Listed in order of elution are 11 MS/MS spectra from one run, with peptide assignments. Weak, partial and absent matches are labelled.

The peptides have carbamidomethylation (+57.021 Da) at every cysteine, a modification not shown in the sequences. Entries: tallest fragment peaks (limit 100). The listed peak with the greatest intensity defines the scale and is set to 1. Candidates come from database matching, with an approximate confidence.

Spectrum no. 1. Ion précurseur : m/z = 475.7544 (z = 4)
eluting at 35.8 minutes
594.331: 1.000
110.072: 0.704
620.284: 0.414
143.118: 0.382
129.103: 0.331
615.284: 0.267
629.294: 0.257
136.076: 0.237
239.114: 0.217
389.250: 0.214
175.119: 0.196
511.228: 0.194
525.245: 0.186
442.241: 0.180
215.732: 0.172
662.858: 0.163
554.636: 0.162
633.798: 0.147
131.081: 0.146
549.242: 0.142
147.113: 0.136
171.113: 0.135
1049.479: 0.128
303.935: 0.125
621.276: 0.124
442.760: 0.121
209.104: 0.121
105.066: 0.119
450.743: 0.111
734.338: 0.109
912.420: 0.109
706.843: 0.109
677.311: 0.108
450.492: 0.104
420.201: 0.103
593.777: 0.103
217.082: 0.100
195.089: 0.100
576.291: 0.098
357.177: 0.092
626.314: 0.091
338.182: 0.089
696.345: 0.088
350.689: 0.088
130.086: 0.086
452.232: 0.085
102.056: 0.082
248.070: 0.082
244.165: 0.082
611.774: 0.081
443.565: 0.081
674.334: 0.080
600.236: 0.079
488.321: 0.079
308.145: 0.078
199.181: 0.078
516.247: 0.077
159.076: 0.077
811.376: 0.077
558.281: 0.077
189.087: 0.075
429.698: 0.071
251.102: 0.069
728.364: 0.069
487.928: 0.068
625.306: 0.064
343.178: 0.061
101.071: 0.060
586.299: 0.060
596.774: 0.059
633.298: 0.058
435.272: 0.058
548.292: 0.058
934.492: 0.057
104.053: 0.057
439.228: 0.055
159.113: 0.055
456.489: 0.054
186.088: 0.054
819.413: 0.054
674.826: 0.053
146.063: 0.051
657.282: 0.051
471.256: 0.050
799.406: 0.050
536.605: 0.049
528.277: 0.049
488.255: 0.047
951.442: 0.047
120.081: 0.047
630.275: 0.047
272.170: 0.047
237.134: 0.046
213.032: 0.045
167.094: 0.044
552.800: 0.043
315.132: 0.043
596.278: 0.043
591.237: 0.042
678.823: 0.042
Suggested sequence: THVTHHPRPEGYVTLR 0.99
Modified residues: none
Mass error: +1.1 ppm
Order taken from the database: P7-R8, P9-G11, T14-L15
Marked peaks:
mz,ion
102.056,imm E
110.072,imm H
136.076,imm Y
175.119,y1
239.114,b2
338.182,b3
357.177,b6^2+
389.250,y3
439.228,b4
442.241,y11^3+
450.492,y15^4+
450.743,y15^4+ iso1
471.256,parent-18^4+
487.928,y12^3+
488.321,y4
528.277,int(HHPR)
548.292,a5
554.636,y14^3+
558.281,b5-18
576.291,b5
594.331,y10^2+
625.306,b11^2+
662.858,y11^2+
706.843,b12^2+
934.492,y8
Likely also present: AVAHHTDCTFIR [z=3] - b2 171.113, y3 435.272, y5 696.345, y6 811.376, y7 912.420, y8 1049.479

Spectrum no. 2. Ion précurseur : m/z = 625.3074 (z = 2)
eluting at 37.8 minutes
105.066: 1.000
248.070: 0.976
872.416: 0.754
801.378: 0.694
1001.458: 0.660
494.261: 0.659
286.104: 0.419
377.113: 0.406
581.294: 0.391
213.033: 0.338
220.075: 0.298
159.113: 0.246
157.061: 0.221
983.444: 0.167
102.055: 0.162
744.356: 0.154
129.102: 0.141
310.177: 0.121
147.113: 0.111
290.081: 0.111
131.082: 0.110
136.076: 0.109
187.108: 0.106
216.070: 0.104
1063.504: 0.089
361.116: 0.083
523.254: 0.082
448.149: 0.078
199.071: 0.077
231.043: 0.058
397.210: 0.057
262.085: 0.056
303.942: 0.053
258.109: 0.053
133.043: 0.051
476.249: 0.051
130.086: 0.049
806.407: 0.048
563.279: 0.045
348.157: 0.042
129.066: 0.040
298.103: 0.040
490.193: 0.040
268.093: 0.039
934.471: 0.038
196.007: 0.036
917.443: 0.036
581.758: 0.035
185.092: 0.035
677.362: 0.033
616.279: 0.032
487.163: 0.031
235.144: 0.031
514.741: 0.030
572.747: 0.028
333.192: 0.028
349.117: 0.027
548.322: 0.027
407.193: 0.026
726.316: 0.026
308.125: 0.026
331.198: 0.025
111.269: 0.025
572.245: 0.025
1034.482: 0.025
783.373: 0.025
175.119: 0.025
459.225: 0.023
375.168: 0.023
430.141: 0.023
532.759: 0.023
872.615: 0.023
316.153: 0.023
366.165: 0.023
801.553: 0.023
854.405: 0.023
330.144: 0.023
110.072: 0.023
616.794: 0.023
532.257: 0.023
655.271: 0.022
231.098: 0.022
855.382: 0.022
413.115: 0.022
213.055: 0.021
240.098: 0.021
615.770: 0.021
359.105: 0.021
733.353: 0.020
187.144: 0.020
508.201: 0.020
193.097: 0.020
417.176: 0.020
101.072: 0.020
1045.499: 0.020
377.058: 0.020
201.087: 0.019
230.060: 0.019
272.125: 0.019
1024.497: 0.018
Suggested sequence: SVEQEESKWK 0.90
Modified residues: none
Mass error: +1.3 ppm
Order taken from the database: S1-V2, S7-K8
Marked peaks:
mz,ion
101.072,imm Q
102.055,imm E
129.102,y1-18
130.086,y1-17
147.113,y1
159.113,a2
187.108,b2
316.153,b3
333.192,y2
459.225,y7-17^2+
523.254,y8-18^2+
532.257,y8^2+
532.759,y8^2+ iso1
548.322,y4
616.794,parent-17^2+
677.362,y5
806.407,y6
917.443,y7-17
934.471,y7
1045.499,y8-18
1063.504,y8
Likely also present: SCEAGYSPSYK [z=2] - b2 248.070, y2 310.177, b3 377.113, y3 397.210, b4 448.149, y4 494.261, y5 581.294, y6 744.356, y7 801.378, y8 872.416, y9 1001.458

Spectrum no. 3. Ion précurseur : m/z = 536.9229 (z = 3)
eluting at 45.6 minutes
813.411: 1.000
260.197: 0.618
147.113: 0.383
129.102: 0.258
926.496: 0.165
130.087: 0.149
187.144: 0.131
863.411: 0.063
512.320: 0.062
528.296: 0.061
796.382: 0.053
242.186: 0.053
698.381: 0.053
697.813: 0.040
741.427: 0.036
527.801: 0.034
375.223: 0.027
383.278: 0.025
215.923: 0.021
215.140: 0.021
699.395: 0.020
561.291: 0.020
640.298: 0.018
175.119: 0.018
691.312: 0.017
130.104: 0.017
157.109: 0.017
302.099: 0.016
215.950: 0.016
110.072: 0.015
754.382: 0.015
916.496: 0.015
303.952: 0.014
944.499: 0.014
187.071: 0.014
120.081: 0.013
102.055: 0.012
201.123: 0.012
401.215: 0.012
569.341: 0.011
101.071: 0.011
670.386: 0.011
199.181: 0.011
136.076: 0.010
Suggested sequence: TIDAGCKPYMAPER 0.90
Modified residues: only the fixed ones
Mass error: +2.0 ppm
Order taken from the database: T1-I2, A4-K7, P8-A11, P12-E13
Marked peaks:
mz,ion
102.055,imm E
136.076,imm Y
157.109,y1-18
175.119,y1
187.144,a2
215.140,b2
401.215,y3
640.298,y11^2+
697.813,y12^2+
863.411,y7

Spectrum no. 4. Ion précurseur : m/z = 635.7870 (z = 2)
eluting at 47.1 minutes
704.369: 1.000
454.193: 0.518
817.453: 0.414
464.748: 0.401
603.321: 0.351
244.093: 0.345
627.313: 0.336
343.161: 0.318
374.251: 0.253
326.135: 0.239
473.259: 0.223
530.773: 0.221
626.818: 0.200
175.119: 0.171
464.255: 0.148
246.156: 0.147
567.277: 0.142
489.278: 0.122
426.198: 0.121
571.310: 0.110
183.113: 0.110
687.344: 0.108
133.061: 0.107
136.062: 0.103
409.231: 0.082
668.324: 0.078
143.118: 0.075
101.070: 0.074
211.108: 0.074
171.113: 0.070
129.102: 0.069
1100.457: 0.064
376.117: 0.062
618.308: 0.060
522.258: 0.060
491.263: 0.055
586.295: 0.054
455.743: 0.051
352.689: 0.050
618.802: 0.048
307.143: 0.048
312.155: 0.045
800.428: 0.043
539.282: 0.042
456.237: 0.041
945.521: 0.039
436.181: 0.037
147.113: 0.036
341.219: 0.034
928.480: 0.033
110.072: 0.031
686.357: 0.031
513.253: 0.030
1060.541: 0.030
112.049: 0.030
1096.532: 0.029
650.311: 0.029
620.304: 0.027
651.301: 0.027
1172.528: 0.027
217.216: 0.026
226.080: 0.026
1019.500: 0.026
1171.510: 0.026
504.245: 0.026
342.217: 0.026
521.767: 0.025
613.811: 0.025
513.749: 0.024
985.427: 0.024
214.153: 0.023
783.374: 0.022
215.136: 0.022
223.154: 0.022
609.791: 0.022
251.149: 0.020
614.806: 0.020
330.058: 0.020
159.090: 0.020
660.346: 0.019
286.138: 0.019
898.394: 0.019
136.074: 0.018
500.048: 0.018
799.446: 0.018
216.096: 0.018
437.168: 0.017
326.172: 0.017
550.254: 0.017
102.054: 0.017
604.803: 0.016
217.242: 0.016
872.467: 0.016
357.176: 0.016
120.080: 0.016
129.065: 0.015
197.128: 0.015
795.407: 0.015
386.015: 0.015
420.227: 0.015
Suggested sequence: VADSDYEAICK 0.90
Modified residues: only the fixed ones
Mass error: +3.7 ppm
Order taken from the database: none
Marked peaks:
mz,ion
102.054,imm E
129.102,y1-18
136.074,imm Y
143.118,a2
147.113,y1
171.113,b2
286.138,b3
307.143,y2
420.227,y3
491.263,y4
620.304,y5
783.374,y6
898.394,y7
985.427,y8
1100.457,y9
1171.510,y10

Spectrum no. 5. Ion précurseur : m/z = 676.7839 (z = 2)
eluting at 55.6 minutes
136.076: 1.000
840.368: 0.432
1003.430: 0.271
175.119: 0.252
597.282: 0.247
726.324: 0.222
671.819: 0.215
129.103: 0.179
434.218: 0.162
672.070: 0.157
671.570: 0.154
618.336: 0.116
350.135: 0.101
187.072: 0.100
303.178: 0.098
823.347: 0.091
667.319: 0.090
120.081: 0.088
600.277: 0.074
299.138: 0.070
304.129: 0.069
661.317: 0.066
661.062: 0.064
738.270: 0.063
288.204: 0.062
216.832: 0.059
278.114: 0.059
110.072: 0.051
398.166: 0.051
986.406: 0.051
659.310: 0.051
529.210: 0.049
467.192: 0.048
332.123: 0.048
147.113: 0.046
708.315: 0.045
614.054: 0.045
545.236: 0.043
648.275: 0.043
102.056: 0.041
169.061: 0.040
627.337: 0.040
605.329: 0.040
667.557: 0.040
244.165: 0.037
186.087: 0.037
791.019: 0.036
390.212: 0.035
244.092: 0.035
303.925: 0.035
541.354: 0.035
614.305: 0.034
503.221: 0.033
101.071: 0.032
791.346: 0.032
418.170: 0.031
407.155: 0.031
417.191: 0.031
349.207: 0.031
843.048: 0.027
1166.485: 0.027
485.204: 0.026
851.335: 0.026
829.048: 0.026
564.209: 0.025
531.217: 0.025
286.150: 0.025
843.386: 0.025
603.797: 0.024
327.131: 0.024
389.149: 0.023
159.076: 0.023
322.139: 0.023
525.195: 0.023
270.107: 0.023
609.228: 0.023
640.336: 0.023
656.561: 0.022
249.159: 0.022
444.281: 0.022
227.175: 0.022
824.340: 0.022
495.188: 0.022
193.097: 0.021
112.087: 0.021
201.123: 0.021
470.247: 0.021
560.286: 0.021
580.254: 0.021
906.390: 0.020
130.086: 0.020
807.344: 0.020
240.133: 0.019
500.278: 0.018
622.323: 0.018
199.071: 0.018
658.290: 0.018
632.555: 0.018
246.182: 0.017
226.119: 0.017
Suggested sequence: EGYYNEYMQR 0.99
Modified residues: none
Mass error: +2.2 ppm
Order taken from the database: E1-G2
Marked peaks:
mz,ion
101.071,imm Q
102.056,a1
112.087,imm R-17
136.076,imm Y
159.076,a2
169.061,b2-18
175.119,y1
187.072,b2
244.092,int(NE)
278.114,int(YN)
286.150,y2-17
303.178,y2
322.139,a3
332.123,b3-18
350.135,b3
407.155,int(YNE)
417.191,y3-17
434.218,y3
495.188,b4-18
580.254,y4-17
597.282,y4
609.228,b5-18
708.315,y5-18
726.324,y5
738.270,b6-18
823.347,y6-17
840.368,y6
986.406,y7-17
1003.430,y7
1166.485,y8

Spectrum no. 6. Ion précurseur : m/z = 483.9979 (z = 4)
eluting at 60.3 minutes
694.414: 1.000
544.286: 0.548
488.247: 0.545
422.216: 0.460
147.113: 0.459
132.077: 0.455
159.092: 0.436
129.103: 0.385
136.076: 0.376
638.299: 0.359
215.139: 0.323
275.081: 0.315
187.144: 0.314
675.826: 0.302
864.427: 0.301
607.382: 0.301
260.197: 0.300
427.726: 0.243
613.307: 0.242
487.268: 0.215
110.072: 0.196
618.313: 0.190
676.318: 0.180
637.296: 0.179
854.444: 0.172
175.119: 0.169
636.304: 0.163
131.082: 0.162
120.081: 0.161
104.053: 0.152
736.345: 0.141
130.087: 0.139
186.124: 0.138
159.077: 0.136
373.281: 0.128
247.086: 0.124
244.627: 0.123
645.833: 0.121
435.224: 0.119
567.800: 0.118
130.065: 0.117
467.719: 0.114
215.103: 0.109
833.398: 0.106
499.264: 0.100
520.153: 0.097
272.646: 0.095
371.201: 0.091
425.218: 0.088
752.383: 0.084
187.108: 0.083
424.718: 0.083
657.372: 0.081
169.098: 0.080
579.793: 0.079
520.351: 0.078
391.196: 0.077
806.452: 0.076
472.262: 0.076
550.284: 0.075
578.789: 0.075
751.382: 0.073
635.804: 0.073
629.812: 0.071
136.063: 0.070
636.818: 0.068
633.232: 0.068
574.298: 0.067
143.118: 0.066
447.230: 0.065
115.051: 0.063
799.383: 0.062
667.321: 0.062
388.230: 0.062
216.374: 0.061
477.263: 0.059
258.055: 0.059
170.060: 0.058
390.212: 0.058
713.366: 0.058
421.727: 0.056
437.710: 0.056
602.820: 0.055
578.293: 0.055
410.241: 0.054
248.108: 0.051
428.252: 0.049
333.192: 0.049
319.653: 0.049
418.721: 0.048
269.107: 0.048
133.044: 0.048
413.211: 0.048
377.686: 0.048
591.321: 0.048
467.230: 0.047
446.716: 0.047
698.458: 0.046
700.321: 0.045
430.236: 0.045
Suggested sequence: RVDQNWYEGKIPGTNR 0.99
Modified residues: none
Mass error: +1.2 ppm
Order taken from the database: R1-D3, Y7-K10, T14-N15
Marked peaks:
mz,ion
136.076,imm Y
159.092,imm W
175.119,y1
272.646,y5^2+
371.201,b3
390.212,y3
391.196,b6-18^2+
447.230,y4
477.263,y9-18^2+
499.264,b4
544.286,y5
567.800,y10^2+
613.307,b5
657.372,y6
799.383,b6
Likely also present: NCSSFLIK [z=2] - y1 147.113, y2 260.197, b2 275.081, y3 373.281, y4 520.351, y5 607.382, y6 694.414, y7 854.444

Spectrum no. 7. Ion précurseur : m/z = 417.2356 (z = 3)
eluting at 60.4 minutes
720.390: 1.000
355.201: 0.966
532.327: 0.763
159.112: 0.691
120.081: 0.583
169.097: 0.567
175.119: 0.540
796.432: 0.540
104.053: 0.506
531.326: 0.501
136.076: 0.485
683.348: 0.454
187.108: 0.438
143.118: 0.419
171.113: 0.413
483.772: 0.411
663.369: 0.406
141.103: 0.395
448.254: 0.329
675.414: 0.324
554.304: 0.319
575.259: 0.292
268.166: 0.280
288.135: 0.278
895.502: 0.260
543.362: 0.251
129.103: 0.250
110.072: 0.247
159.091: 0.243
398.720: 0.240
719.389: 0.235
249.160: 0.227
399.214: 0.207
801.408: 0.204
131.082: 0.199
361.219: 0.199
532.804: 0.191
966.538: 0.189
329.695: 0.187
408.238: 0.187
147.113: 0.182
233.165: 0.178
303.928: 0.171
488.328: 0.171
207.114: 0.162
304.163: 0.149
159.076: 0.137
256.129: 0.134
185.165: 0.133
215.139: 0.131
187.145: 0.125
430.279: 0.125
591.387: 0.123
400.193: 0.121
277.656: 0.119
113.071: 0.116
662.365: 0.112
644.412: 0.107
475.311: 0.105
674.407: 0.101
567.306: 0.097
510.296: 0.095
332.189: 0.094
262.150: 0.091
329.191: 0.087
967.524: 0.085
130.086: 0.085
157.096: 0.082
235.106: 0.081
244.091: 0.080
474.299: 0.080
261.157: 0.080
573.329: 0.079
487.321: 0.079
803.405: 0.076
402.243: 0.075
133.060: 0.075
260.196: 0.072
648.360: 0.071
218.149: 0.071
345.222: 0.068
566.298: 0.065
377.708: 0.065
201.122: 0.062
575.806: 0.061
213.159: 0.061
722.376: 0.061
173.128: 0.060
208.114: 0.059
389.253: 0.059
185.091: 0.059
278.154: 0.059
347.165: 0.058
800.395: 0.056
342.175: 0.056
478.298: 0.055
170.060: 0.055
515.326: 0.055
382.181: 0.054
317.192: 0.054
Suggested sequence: VSPAVIEHLER 0.99
Modified residues: none
Mass error: +1.9 ppm
Order taken from the database: V1-S2, H8-L9
Marked peaks:
mz,ion
110.072,imm H
159.112,a2
169.097,b2-18
175.119,y1
187.108,b2
256.129,int(SPA)
268.166,int(PAV)
277.656,y4^2+
304.163,y2
342.175,y5^2+
355.201,b4
398.720,y6^2+
448.254,y7^2+
483.772,y8^2+
510.296,int(PAVIE)
554.304,y4
567.306,y10-17^2+
683.348,y5
796.432,y6
895.502,y7
966.538,y8
Likely also present: LGMGLVSR [z=2] - b2 171.113, y2 262.150, y3 361.219, y5 531.326, y6 662.365, y7 719.389

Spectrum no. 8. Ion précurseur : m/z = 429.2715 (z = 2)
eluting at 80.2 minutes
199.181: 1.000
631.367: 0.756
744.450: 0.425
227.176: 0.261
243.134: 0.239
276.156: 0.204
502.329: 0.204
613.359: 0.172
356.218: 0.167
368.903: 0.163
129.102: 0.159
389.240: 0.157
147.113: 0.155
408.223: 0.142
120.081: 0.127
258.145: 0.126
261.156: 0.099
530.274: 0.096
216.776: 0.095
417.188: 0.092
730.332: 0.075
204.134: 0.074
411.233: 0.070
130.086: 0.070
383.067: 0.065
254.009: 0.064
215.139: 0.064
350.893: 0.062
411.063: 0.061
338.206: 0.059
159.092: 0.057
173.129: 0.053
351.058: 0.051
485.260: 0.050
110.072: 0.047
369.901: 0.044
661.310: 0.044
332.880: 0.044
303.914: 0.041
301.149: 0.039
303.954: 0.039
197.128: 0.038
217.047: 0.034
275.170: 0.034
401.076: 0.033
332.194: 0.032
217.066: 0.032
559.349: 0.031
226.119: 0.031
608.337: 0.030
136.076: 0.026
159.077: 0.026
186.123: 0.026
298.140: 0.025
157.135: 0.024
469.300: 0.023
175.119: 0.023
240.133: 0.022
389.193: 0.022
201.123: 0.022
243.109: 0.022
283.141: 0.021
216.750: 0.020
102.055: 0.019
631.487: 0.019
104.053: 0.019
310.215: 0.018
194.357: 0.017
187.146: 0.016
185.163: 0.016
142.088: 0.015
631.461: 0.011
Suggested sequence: LLELLEK 0.25; else IIEIIEK 0.25; else LIELLEK 0.25; else LIEILEK 0.10
Marked peaks, taking the likeliest candidate:
mz,ion
102.055,imm E
129.102,y1-18
130.086,y1-17
147.113,y1
199.181,a2
215.139,int(LE-28)
227.176,b2
243.134,int(LE)
258.145,y2-18
276.156,y2
338.206,b3-18
356.218,b3
389.240,y3
469.300,b4
485.260,int(ELLE)
502.329,y4
613.359,y5-18
631.367,y5
744.450,y6

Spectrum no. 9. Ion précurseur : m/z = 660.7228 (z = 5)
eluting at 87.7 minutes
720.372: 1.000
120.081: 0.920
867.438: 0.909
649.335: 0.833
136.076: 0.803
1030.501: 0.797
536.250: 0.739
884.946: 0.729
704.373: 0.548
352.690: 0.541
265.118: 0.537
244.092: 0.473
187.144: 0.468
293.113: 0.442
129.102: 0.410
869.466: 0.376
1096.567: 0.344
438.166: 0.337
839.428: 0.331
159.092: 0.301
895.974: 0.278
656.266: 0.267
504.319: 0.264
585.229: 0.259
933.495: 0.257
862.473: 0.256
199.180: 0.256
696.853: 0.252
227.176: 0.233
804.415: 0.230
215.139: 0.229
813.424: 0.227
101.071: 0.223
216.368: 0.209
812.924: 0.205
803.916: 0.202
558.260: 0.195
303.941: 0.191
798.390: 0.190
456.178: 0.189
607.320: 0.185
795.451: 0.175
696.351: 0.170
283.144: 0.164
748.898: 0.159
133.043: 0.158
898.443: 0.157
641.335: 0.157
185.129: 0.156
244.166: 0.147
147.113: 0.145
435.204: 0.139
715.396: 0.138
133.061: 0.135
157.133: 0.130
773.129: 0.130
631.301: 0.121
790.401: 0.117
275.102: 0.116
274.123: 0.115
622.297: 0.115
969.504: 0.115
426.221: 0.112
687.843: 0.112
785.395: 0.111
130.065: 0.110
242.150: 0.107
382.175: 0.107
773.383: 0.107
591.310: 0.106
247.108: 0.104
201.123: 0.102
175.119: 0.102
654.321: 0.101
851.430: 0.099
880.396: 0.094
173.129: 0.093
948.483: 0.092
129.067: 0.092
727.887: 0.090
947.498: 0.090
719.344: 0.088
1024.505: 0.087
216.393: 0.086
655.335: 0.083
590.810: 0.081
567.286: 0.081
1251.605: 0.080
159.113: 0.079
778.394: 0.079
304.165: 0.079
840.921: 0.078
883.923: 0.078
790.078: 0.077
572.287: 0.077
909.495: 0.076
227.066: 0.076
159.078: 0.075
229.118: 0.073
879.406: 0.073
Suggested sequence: LCDKTTPTGWTLDQCIQTGVDNPGHPFIK 0.90
Modified residues: only the fixed ones
Mass error: +0.8 ppm
Order taken from the database: L1-C2, D3-T6, P7-T11, D13-Q17, G19-D21, P23-H25, P26-I28
Marked peaks:
mz,ion
101.071,imm Q
120.081,imm F
129.102,y1-18
133.043,imm C(cam)
147.113,y1
159.092,imm W
274.123,b2
504.319,y4
590.810,y11^2+
591.310,y11^2+ iso1
622.297,b11-18^2+
631.301,b11^2+
641.335,y12^2+
687.843,b12^2+
696.351,y13-18^2+
696.853,y13-17^2+
719.344,b6
795.451,y7
798.390,b7-18
880.396,b15-18^2+
909.495,y8

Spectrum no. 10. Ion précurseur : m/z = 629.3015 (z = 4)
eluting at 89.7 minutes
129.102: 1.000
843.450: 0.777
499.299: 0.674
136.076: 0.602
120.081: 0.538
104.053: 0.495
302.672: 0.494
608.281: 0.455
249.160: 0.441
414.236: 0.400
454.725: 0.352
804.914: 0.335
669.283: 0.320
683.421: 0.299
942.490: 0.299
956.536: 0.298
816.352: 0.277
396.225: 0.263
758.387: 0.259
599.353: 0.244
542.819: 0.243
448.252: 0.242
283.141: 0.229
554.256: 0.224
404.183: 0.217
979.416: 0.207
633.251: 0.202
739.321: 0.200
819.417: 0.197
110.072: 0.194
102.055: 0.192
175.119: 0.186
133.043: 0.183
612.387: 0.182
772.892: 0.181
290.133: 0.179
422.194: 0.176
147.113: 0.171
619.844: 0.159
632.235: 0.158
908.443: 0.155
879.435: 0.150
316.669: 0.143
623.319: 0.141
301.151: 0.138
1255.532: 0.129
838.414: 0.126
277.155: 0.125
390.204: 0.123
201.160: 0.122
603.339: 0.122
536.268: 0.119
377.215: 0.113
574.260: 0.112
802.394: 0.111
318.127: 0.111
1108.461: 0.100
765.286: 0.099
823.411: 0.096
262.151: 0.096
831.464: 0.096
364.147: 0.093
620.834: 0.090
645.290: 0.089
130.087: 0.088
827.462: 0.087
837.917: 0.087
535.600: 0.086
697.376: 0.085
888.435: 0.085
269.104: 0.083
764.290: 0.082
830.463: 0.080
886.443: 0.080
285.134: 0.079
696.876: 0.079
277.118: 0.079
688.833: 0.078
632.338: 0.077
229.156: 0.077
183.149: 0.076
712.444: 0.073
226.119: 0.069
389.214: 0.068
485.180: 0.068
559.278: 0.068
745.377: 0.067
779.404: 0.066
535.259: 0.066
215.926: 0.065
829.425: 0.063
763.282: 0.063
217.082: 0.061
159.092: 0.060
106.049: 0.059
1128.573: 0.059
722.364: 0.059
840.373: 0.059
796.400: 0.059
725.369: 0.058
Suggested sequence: KMMDKVEFVHMLNATMCATTR 0.99
Modified residues: only the fixed ones
Mass error: +1.9 ppm
Order taken from the database: K1-H10
Marked peaks:
mz,ion
102.055,imm E
104.053,imm M
110.072,imm H
120.081,imm F
133.043,imm C(cam)
175.119,y1
377.215,y3
448.252,y4
535.259,b13^3+
608.281,y5
623.319,b10^2+
688.833,b11^2+
739.321,y6
745.377,b12^2+
802.394,b13^2+
837.917,b14^2+
838.414,b14^2+ iso1
840.373,y7
879.435,b15-18^2+
888.435,b15^2+
Likely also present: HFHPLFEYFDYESR [z=3] - y2 262.151, b2 285.134, b3 422.194, y4 554.256, y5 669.283, b6 779.404, y6 816.352, b7 908.443, y7 979.416, y8 1108.461, y9 1255.532

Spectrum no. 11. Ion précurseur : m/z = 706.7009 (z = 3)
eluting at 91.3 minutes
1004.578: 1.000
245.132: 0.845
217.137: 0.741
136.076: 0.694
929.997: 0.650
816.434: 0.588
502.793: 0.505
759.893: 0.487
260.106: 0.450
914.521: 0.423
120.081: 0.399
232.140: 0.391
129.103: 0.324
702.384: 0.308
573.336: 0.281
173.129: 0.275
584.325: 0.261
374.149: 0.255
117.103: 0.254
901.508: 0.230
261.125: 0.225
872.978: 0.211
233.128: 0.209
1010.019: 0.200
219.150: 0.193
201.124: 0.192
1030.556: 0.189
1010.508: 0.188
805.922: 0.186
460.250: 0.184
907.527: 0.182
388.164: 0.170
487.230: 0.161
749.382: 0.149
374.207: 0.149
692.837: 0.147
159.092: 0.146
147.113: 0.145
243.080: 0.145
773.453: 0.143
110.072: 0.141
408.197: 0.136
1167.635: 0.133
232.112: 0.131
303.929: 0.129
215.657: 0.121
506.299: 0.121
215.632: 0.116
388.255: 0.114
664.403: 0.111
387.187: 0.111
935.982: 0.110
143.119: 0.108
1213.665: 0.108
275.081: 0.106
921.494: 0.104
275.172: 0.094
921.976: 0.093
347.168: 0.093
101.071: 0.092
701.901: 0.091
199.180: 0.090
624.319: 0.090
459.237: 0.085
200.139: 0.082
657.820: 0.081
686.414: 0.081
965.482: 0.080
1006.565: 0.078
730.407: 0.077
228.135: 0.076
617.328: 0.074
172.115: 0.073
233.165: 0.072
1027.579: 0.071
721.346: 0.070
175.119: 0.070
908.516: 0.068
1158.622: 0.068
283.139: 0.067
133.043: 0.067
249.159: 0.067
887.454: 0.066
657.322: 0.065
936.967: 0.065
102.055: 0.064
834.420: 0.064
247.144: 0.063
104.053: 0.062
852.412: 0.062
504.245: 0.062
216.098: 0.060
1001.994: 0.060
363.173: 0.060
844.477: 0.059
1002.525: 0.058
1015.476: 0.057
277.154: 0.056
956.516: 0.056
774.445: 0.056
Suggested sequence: VCNLIDSGTKEGASILLDGR 0.99
Modified residues: only the fixed ones
Mass error: +1.0 ppm
Order taken from the database: S7-K10, G12-A13
Marked peaks:
mz,ion
102.055,imm E
133.043,imm C(cam)
175.119,y1
216.098,int(GAS)
232.112,a2
232.140,y2
260.106,b2
347.168,y3
374.149,b3
388.164,int(CNL)
459.237,a4
460.250,y4
487.230,b4
573.336,y5
686.414,y6
702.384,y14^2+
759.893,y15^2+
773.453,y7
816.434,y16^2+
872.978,y17^2+
901.508,y9
921.494,y18-17^2+
929.997,y18^2+
1010.019,y19^2+
1030.556,y10
Likely also present: MLYPGSVYLLQK [z=2] - y1 147.113, b2 245.132, y2 275.172, y3 388.255, b3 408.197, y5 664.403, y8 907.527, y9 1004.578, y10 1167.635

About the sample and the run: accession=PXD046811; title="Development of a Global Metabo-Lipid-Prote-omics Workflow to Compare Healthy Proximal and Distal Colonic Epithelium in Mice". The origin of the sample is Mus musculus. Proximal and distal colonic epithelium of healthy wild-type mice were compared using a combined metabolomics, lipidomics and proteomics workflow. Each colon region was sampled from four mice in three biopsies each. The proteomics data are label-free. The protein sample was treated with trypsin for digestion. The instrument was Q Exactive HF-X, and the fragmentation method was HCD.